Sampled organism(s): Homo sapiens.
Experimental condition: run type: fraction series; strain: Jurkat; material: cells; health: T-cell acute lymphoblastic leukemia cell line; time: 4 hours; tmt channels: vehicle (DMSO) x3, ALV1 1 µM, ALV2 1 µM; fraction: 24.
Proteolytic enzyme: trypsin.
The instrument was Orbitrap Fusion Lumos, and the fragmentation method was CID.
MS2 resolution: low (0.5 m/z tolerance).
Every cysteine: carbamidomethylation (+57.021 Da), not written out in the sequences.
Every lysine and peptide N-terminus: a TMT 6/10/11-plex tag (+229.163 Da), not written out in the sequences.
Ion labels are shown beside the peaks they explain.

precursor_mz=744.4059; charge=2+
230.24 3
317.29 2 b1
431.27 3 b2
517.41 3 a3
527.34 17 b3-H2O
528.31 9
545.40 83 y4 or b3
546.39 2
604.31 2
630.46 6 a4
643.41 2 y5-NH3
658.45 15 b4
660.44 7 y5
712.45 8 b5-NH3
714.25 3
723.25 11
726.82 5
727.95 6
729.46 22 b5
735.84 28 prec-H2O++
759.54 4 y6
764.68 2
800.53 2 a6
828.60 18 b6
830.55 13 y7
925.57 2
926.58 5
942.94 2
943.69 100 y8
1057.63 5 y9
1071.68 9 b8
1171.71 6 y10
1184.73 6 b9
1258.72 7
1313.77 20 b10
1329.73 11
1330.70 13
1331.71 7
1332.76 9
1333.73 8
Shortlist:
- SNNLAVDQLER | almost certain, 99%
Modified residues: only the fixed ones; Chemical formula: C59[13C]4H107N18[15N]O22; Bond coverage: 9 of 10; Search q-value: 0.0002; From protein: ATPase family AAA domain-containing protein 2B (ATAD2B, Q9ULI0); Protein's organism: Homo sapiens; Residues whose order the peaks leave open: D7-Q8